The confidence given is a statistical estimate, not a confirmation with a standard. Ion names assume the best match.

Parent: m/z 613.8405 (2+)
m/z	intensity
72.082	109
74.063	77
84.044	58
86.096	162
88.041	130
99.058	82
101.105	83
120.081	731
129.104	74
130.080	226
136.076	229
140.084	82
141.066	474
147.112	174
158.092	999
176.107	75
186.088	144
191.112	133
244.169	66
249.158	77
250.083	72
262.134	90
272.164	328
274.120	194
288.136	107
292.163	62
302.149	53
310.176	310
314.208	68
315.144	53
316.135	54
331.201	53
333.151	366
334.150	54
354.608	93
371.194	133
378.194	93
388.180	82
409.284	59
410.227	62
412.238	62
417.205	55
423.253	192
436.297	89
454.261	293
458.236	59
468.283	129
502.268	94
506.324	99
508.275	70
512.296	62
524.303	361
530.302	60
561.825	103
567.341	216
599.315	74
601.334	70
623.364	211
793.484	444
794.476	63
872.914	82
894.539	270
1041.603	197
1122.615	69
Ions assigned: y1 (147.112) | y2 (310.176) | y3 (423.253) | y4 (524.303) | y5 (623.364) | y7 (793.484) | y8 (894.539) | y9 (1041.603) | b2 (186.088) | b3 (333.151) | y1-H2O (129.104) | y2-H2O (292.163) | y9-H2O^2 (512.296) | b3-H2O (315.144) | b3-NH3 (316.135) | a2 (158.092) | int(TGL) (272.164) | int(LVT) (314.208) | int(TIY) (378.194) | V immonium (72.082) | L/I immonium (86.096) | K immonium (101.105) | F immonium (120.081) | Y immonium (136.076) | b3 isotope (334.150) | y7 isotope (794.476)
Sequences that fit: {"NAFTGLVTIYK": "99%"}
Mods: none
Monoisotopic mass: 1225.6707 Da
Precursor error: -3.4 ppm
Bond coverage: 8 of 10
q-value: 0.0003
Protein match: Mitochondrial 2-oxoglutarate/malate carrier protein-like (LOC413294, A0A7M7MTR5)
Location: 113-123
Species: Apis mellifera
Measured neutral mass: 1225.666 Da
Residues whose order the peaks leave open: N1-A2, G5-L6

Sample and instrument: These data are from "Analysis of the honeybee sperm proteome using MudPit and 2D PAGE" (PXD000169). The sample originates from Apis mellifera. The sample: material: sperm; time: adult male, 2-3 weeks after emergence; method: MudPIT, strong cation exchange then C18, Agilent QTOF. Proteins were subjected to digestion with trypsin.